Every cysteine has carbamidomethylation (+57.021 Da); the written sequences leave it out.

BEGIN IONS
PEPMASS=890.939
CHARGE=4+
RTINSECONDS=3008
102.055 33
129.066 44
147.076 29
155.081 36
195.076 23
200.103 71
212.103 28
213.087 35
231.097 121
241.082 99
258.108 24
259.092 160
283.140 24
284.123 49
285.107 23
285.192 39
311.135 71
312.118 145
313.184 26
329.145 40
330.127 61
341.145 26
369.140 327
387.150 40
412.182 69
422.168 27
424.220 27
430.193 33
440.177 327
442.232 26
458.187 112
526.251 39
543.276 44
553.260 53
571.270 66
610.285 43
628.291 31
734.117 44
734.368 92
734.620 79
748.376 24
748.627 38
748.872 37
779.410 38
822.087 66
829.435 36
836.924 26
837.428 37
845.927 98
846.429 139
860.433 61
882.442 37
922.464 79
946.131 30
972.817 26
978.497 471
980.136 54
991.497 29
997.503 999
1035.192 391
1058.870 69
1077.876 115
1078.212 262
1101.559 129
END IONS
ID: EEAGALGPAWDESQLRSYSFPTRPIPRLSQSD, high, 90%
Molecular formula: C156H238N44O52
Intensity explained: 78%
Species: Homo sapiens
Measured neutral mass: 3559.727 Da
Residues whose order the peaks leave open: E12-S17, Y18-D32
What each peak is: 882.442 is y15++, 822.087 is y21+++, 860.433 is y22+++, 922.464 is y23+++, 946.131 is y24+++, 978.497 is y25+++, 997.503 is y26+++, 1035.192 is y27+++, 1058.870 is y28+++, 1077.876 is y29+++, 1101.559 is y30+++, 259.092 is b2, 330.127 is b3, 387.150 is b4, 458.187 is b5, 571.270 is b6, 628.291 is b7, 241.082 is b2-H2O, 312.118 is b3-H2O, 369.140 is b4-H2O, 440.177 is b5-H2O, 553.260 is b6-H2O, 610.285 is b7-H2O, 102.055 is a1, 231.097 is a2, 430.193 is a5, 543.276 is a6, 129.066 is internal AG, 155.081 is internal GP, 200.103 is internal AGA, 258.108 is internal EAG, 313.184 is internal AGAL, 329.145 is internal EAGA, 1078.212 is y29+++ M+1

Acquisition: Biological source: Homo sapiens. The sample: strain: HEK293T; medium: DMEM with 10% fetal calf serum and 2 mM glutamine; method: Q Exactive, HCD, label-free. Method used for fragmentation: HCD.